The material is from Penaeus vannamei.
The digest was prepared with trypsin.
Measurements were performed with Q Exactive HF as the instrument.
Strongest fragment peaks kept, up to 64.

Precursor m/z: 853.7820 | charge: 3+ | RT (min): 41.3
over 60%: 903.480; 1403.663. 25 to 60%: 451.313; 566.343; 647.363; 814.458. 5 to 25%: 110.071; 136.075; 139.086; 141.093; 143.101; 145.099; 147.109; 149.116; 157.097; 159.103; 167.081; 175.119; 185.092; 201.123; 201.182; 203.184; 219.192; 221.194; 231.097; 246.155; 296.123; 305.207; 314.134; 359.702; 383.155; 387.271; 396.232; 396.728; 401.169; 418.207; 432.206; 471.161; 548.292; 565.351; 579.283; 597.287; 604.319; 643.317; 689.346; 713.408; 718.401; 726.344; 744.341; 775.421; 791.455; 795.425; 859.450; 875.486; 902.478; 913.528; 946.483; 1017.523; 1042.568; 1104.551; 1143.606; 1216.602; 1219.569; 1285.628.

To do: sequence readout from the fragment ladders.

The neutral mass of the precursor (m/z 853.7820, 3+) is 2558.324 Da.

Stepping through the y ions from the C-terminus, beginning from water plus a proton (19.018):
y1 451.313: +432.295 = K(+304.21)
y2 566.343: +115.030 = D
y3 713.408: +147.065 = F
y4 814.458: +101.050 = T
y5 913.528: +99.070 = V
y6 1042.568: +129.040 = E
y7 1143.606: +101.038 = T
Whole peptide (MH+) minus the last y ion: 1415.73 = a gap that this step does not resolve

b series, read from the N-terminus, starting from a proton (1.007):
b2 548.292: +547.285 = tentatively D + Q, or E + N, after taking off the terminal +304.21, order unknown
b3 647.363: +99.071 = V
b4 718.401: +71.038 = A
b5 775.421: +57.020 = G
b6 903.480: +128.059 = Q
b? 1216.602: +313.122 = a gap that this step does not resolve

Across the two ladders, b 1216.602 to the complement of y 1143.606: 200.13 = tentatively L/I + S, or T + V, order unknown

Combined: [gap 547.285]VAGQ[gap 313.122][gap 200.13]TEVTFDK[+304.2054]. These steps give only the mass of each gap.

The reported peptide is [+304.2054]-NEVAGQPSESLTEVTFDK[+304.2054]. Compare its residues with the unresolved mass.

547.285: [+304.2054]-NE, 547.291 by calculation
313.122: PSE, 313.127 by calculation
200.13: SL, 200.116 by calculation
The peptide's calculated mass is 2558.333 Da.

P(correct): 99%
Peak annotations: 451.313 -> y1, 566.343 -> y2, 713.408 -> y3, 814.458 -> y4, 913.528 -> y5, 1042.568 -> y6, 1143.606 -> y7, 548.292 -> b2, 647.363 -> b3, 718.401 -> b4, 775.421 -> b5, 903.480 -> b6, 1216.602 -> b9, 1285.628 -> b10-H2O, 875.486 -> a6, 296.123 -> int(PSE-H2O), 314.134 -> int(PSE)